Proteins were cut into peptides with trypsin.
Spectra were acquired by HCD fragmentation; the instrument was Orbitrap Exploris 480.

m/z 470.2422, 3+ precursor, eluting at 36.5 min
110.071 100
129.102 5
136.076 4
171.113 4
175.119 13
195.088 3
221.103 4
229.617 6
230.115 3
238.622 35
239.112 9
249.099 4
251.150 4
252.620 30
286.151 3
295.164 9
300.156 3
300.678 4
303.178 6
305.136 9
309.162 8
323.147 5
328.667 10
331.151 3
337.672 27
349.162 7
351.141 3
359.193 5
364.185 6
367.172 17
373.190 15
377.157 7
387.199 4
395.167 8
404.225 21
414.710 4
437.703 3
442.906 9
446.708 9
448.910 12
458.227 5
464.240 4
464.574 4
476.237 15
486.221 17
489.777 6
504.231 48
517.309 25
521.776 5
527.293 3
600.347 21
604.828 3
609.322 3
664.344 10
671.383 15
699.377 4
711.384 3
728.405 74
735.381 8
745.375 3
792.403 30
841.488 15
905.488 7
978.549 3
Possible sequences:
1. HTQHLGAM(ox)LTQR 0.99
Chemical formula: C58H97N21O18S | Theoretical neutral mass: 1407.7041 Da | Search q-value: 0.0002 | Neutral mass: 1407.705 Da | Cleavage: one end was not made by the enzyme
Peaks accounted for:
- 110.071: immonium H
- 171.113: int LG
- 175.119: y1+
- 221.103: b2-H2O+
- 230.115: int TQ
- 239.112: b2+
- 251.150: int HL
- 252.620: b4++
- 286.151: y2-NH3+
- 300.156: b5-H2O++
- 303.178: y2+
- 309.162: b5++
- 328.667: b6-H2O++
- 337.672: b6++
- 349.162: b3-H2O+
- 359.193: y6-H2O++
- 364.185: b7-H2O++
- 367.172: b3+
- 373.190: b7++
- 387.199: y3-NH3+
- 404.225: y3+
- 437.703: b8-H2O++
- 446.708: b8++
- 448.910: p-CH4SO+++
- 464.240: p-H2O+++
- 464.574: p-H2O+++ 13C
- 476.237: a4+
- 486.221: b4-H2O+
- 489.777: y9-CH4SO++
- 504.231: b4+
- 517.309: y4+
- 521.776: y9++
- 600.347: y5-CH4SO+
- 664.344: y5+
- 671.383: y6-CH4SO+
- 728.405: y7-CH4SO+
- 735.381: y6+
- 745.375: b7+
- 792.403: y7+
- 841.488: y8-CH4SO+
- 905.488: y8+
- 978.549: y9-CH4SO+